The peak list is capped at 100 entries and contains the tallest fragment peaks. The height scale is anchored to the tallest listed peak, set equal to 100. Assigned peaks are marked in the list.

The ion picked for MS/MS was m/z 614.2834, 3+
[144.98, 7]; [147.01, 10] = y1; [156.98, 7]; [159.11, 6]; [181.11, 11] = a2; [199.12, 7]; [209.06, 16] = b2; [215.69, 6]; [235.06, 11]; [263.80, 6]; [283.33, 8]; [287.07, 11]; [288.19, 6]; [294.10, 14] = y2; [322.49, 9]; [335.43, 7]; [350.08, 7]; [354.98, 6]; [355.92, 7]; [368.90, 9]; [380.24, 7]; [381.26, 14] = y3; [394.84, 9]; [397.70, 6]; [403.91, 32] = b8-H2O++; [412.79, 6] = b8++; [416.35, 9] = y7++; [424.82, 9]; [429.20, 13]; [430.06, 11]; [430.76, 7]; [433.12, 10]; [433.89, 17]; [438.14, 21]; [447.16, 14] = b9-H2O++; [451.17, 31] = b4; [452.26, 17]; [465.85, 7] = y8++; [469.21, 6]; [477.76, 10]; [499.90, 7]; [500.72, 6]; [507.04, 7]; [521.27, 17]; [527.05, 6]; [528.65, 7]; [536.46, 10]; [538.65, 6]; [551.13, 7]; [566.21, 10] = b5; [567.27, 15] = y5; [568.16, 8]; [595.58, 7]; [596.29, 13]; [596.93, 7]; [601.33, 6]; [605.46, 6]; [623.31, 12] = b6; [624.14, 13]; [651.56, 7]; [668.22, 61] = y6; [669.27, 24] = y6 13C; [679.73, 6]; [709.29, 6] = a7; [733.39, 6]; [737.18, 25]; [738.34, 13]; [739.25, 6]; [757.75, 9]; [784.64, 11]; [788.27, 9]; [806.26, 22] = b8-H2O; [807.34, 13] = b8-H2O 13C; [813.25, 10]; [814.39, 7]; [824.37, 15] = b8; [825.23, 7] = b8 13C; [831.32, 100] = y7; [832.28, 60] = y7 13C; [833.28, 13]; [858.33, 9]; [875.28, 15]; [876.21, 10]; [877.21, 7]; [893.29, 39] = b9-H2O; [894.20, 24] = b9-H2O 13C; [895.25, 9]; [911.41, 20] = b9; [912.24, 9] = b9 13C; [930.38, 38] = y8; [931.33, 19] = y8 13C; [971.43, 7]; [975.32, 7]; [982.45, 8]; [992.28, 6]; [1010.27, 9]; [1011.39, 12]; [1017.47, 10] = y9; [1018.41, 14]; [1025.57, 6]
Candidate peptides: {"HALEDGNSSVYTDASFK": 0.99}
Modifications: none
Elemental formula: C79H117N21O30
Backbone bonds with an ion: 12 of 16
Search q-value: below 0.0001
Measured neutral mass: 1839.828 Da

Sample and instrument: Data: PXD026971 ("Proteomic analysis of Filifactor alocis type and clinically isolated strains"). Organism(s): Filifactor alocis. Plate-grown cells (FAA, anaerobic, 3 days) suspended in PBS, digested with PreOmics iST kit; nano-LC C18 (EASY-Spray) 110 min gradient, Orbitrap Fusion DDA, HCD ion trap MS/MS; pooled reference sample for Progenesis label-free quantification. Sample details: material: cells; medium: fastidious anaerobe agar; time: 3 days; extract: tryptic digest (PreOmics iST). Protein cleavage by trypsin. Spectra were recorded on Orbitrap Fusion using HCD fragmentation. Fragment m/z values are accurate only to about 0.5.